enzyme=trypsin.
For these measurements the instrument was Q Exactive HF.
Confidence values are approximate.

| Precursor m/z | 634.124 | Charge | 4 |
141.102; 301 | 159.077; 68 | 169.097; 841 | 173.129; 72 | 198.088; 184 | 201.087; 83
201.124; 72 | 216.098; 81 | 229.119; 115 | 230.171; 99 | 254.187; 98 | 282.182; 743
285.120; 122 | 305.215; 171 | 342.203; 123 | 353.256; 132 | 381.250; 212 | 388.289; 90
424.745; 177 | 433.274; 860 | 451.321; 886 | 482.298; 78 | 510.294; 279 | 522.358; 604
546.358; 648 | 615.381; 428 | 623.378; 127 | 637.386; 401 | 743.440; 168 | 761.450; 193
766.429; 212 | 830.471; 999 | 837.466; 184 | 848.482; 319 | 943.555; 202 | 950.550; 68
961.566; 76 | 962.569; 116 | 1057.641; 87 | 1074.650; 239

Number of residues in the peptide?
Residue count: 18.

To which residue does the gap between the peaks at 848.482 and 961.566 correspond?
The interval measures 113.084 and matches leucine or isoleucine (L/I), residue mass 113.084.

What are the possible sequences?
[TMTpro]-QLSQSLLPAIVELAEDAK[TMTpro]
Confidence: 99%

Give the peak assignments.
141.10: int PA-CO, 169.10: int PA, 173.13: int LS-CO, 198.09: int SQ-H2O, 201.09: int AE, 201.12: int LS, 216.10: int SQ, 229.12: int VE, 282.18: int LPA, 305.22: cleaved tag, 342.20: int IVE, 381.25: int PAIV, 433.27: b(1)+, 451.32: y(1)+, 510.29: int PAIVE, 522.36: y(2)+, 546.36: b(2)+, 615.38: b(3)-H2O+, 623.38: int PAIVEL, 637.39: y(3)+, 743.44: b(4)-H2O+, 761.45: b(4)+, 766.43: y(4)+, 830.47: b(5)-H2O+, 837.47: y(5)+, 848.48: b(5)+, 943.56: b(6)-H2O+, 950.55: y(6)+, 961.57: b(6)+, 1074.65: b(7)+